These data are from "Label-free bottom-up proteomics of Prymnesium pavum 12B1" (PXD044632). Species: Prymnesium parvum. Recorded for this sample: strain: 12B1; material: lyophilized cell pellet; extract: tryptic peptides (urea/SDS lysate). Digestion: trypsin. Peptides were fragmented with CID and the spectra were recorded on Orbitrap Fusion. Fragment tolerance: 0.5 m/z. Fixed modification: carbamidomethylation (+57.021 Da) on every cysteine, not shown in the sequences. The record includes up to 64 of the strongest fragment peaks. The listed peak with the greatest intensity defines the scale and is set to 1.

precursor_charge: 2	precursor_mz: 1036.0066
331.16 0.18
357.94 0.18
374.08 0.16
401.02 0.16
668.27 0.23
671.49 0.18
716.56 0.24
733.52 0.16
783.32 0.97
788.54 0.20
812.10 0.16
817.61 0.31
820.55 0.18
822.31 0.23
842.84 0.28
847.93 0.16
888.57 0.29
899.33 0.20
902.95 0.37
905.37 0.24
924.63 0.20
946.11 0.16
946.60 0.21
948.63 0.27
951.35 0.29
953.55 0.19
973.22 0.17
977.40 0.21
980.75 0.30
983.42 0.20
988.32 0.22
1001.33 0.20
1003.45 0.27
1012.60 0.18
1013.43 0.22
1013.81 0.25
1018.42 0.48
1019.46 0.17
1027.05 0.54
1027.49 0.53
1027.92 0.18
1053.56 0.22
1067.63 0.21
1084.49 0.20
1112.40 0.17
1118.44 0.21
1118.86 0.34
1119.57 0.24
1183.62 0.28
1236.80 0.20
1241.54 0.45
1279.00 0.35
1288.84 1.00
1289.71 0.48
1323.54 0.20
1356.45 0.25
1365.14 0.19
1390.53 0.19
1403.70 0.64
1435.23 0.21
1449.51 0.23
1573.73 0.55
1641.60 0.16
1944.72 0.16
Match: [Gln->pyro-Glu]-QKEEGLDGLDDATAQSVLAK (secure, 99%)
Modifications: cyclisation to pyroglutamate on the N-terminus
Calculated mass: 2070.0117 Da
Protein's organism: Prymnesium parvum
Order not fixed by the main ion series: K2-E4, G5-L6, G8-L9, A14-S16, L18-K20
Fragment ions: 331.16 (y3), 716.56 (y7), 817.61 (y8), 888.57 (y9), 1003.45 (y10), 1118.86 (y11), 1288.84 (y13), 1403.70 (y14), 1573.73 (y16), 980.75 (y19++), 668.27 (b6), 783.32 (b7), 953.55 (b9), 1183.62 (b11), 1641.60 (b16), 822.31 (b8-H2O), 1027.05 (p-H2O++), 1289.71 (y13 13C)